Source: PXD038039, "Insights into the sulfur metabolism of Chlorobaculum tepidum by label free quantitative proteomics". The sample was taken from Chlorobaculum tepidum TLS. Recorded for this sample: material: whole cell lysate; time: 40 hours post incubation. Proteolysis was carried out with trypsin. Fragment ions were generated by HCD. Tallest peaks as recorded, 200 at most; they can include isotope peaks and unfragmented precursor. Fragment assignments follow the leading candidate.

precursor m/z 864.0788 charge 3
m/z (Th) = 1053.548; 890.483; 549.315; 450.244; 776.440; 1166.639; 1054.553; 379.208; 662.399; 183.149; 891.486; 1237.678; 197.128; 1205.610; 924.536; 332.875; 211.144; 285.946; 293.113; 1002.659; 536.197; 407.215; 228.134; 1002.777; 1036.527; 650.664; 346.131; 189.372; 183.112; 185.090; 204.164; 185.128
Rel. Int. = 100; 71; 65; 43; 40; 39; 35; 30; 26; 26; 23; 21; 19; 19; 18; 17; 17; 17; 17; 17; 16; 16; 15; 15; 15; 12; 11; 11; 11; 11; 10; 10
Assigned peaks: int AL = 185.128 | int NI = 228.134 | int EY = 293.113 | y3 = 379.208 | y4 = 450.244 | int NEYE = 536.197 | y5 = 549.315 | y6 = 662.399 | y7 = 776.440 | y8 = 890.483 | y8+i = 891.486 | y9-17 = 1036.527 | y9 = 1053.548 | y9+i = 1054.553 | y10 = 1166.639 | y11 = 1237.678
Top hit: VNGESISMNEYEALYNNIVAGFR - 0.90
Precursor error: -0.9 ppm; Explained intensity: 70%; Cleavages seen: 9 of 22; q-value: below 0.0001; Observed mass: 2589.215 Da; Stretches of unproven order: V1-E12, G21-R23